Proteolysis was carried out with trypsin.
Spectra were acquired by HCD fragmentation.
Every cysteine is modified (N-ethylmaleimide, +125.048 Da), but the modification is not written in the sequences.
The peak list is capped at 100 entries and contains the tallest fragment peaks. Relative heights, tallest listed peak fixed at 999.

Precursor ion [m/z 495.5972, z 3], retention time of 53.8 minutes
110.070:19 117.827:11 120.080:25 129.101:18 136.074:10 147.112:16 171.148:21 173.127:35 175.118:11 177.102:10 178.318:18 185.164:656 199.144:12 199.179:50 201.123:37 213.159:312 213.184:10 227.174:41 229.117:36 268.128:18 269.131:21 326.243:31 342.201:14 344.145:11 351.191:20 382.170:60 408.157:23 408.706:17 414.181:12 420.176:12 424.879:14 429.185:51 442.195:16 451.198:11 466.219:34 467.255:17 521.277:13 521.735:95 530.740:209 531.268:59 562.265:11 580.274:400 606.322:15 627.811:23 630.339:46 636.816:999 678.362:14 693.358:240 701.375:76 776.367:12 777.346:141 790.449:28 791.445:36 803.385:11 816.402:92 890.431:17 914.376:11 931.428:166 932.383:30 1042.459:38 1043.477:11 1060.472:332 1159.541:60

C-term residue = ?
Lysine, K.

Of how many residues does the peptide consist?
Residues: 12.

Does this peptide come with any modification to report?
No.

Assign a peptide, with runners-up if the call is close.
VLLVEDDAVCRK, confident

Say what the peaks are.
y1 = 147.112; y3 = 531.268; y4 = 630.339; y5 = 701.375; y5 2+ = 351.191; y6 = 816.402; y6 2+ = 408.706; y7 = 931.428; y7 2+ = 466.219; y8 = 1060.472; y8 2+ = 530.740; y9 = 1159.541; y9 2+ = 580.274; y10 2+ = 636.816; y10 3+ = 424.879; y11 2+ = 693.358; b2 = 213.159; b3 = 326.243; y1-H2O = 129.101; y8-H2O = 1042.459; y8-H2O 2+ = 521.735; y10-H2O 2+ = 627.811; a2 = 185.164; LL-CO internal = 199.179; VE-CO internal = 201.123; LL internal = 227.174; VE internal = 229.117; LVE internal = 342.201; VED internal = 344.145